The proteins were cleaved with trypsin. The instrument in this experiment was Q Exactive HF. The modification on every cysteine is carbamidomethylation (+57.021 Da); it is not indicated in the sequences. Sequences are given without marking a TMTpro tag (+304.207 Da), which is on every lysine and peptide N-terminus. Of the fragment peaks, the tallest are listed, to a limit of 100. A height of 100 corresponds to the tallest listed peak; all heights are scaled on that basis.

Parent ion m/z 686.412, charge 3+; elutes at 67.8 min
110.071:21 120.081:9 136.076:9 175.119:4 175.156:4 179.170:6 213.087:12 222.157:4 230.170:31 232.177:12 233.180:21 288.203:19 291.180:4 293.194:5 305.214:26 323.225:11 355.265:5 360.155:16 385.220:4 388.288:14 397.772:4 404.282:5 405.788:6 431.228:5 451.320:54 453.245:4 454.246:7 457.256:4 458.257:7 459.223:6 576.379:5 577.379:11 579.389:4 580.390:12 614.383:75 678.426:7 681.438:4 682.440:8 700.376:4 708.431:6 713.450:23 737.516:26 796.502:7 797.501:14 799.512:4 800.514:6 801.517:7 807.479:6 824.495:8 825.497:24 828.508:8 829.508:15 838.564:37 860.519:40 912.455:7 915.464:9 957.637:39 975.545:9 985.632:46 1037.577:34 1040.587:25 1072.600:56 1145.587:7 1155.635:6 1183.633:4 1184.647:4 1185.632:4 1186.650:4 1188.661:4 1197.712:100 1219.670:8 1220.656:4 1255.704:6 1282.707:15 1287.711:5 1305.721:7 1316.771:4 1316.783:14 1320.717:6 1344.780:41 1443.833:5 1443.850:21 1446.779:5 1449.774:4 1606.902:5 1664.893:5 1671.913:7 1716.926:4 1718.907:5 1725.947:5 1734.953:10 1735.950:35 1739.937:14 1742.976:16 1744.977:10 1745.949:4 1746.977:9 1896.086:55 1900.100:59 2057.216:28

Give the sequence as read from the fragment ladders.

The precursor is at m/z 686.412, its charge is 3+, and its neutral mass is 2056.214 Da.

Reading the y ions from the C-terminus, with water plus a proton (19.018) as the start:
y1 451.320: +432.302 = K(+304.21)
y2 614.383: +163.063 = Y
y3 713.450: +99.067 = V
y4 860.519: +147.069 = F
y5 975.545: +115.026 = D
y6 1072.600: +97.055 = P
y7 1219.670: +147.070 = F
y8 1320.717: +101.047 = T
From the final y ion to the full peptide (MH+): 736.50 = K(+304.21) with the terminal +304.21

Here is the b series, read from the N-terminus and starting from a proton (1.007):
b1 737.516: +736.509 = K(+304.21) with the terminal +304.21
b2 838.564: +101.048 = T
b3 985.632: +147.068 = F
b5 1197.712: +212.080 = a mass that would fit D + P
b6 1344.780: +147.068 = F
b7 1443.850: +99.070 = V
b8 1606.902: +163.052 = Y
Delta (MH+ - H2O - last b): 432.31 = K(+304.21)

It matches KTFPDFVYK, which is 2056.218 Da by calculation.

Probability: 99%
Identified fragments: 1197.712 b5, 614.383 y2, 1072.600 y6, 451.320 y1, 985.632 b3, 1344.780 b6, 860.519 y4, 957.637 a3, 838.564 b2, 2057.216 parent, 305.214 whole tag, 737.516 b1, 713.450 y3, 1443.850 b7, 360.155 FPD internal, 1316.783 a6, 213.087 PD internal, 120.081 F immonium, 136.076 Y immonium, 975.545 y5, 1219.670 y7, 1320.717 y8, 459.223 PDFV internal, 1606.902 b8